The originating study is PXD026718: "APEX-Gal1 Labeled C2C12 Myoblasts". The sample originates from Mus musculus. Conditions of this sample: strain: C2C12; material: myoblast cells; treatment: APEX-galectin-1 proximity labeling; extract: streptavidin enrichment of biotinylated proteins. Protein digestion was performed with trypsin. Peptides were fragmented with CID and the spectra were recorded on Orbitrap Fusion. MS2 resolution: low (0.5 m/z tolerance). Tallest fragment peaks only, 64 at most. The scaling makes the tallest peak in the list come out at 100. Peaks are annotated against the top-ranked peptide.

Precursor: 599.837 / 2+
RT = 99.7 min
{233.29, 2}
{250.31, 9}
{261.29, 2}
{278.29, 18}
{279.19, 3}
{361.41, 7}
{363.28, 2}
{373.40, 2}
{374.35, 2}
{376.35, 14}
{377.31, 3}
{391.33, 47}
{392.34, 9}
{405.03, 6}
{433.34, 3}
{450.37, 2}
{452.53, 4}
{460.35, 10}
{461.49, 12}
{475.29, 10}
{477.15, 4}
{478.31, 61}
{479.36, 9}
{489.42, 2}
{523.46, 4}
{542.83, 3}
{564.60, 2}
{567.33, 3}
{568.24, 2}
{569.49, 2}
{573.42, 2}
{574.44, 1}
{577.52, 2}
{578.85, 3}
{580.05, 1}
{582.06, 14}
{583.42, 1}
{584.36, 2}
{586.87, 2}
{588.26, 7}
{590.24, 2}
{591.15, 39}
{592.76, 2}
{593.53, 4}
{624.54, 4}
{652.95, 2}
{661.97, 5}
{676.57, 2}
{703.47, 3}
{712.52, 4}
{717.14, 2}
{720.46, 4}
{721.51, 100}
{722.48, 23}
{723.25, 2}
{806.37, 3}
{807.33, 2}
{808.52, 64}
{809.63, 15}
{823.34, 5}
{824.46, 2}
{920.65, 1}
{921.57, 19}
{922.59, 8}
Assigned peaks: y1 (376.35) | y2 (523.46) | y3 (624.54) | y4 (721.51) | y5 (808.52) | y6 (921.57) | y6(2+) (461.49) | b2 (278.29) | b3 (391.33) | b4 (478.31) | b6 (676.57) | b7 (823.34) | y4-H2O (703.47) | b2-NH3 (261.29) | b3-H2O (373.40) | b4-H2O (460.35) | b7-NH3 (806.37) | a2 (250.31) | a3 (363.28) | prec-H2O(2+) (591.15) | y1 isotope (377.31) | b3 isotope (392.34) | b4 isotope (479.36) | y4 isotope (722.48) | y5 isotope (809.63) | b7 isotope (824.46) | y6 isotope (922.59)
Interpretation: NYLSPTFK[+229.1629] [almost certain, 99%]
Modified residues: a TMT 6/10/11-plex tag on K8
Bond coverage: 6 of 7
Neutral mass: 1197.659 Da